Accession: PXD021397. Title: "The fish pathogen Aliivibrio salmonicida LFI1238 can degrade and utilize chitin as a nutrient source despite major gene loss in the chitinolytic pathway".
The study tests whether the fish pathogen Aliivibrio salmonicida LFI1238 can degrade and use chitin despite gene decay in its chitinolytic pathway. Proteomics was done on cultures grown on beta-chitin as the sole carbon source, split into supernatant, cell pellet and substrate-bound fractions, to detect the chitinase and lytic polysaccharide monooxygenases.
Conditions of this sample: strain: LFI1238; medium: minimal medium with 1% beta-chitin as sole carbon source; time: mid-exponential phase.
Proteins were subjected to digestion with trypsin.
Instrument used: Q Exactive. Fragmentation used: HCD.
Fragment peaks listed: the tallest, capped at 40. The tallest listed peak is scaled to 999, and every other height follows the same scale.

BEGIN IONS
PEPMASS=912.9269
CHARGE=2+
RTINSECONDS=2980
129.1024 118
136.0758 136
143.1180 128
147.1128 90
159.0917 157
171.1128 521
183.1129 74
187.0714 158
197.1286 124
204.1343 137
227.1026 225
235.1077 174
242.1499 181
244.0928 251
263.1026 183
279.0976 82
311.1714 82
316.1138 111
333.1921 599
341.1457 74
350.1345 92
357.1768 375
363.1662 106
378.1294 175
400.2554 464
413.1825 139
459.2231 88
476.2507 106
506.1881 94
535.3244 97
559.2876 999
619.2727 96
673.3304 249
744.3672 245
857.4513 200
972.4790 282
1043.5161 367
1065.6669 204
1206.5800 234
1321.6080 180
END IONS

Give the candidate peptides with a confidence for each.
LGADFDYADLANPEWK
Assignment confidence: very strong, 99%

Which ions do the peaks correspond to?
y1 +K 147.11; y2 +W 333.19; y4 +PE 559.29; y5 +N 673.33; y6 +A 744.37; y7 +L 857.45; y8 +D 972.48; y9 +A 1043.52; y10 +Y 1206.58; y11 +D 1321.61; b2 +LG 171.11; b3 +A 242.15; b4 +D 357.18; b6 +FD 619.27; y1-H2O 129.10; a2 143.12; internal AD 187.07; internal PE 227.10; internal YA 235.11; internal GAD 244.09; internal DF 263.10; internal DY 279.10; internal NPE 341.15; internal DYA 350.13; internal DFD 378.13; internal PEW 413.18; Imm-Y 136.08; Imm-W 159.09

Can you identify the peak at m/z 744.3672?
Ion: y6. m/z: 744.3672. Corresponds to the last 6 residues (ANPEWK), charge 1+.

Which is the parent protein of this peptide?
Iron(III) ABC transporter, periplasmic iron-compound-binding protein (fbpA, B6EL20), residues 136 to 151.

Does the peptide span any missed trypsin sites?
There are none.

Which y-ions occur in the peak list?
y1, y2, y4, y5, y6, y7, y8, y9, y10 and y11.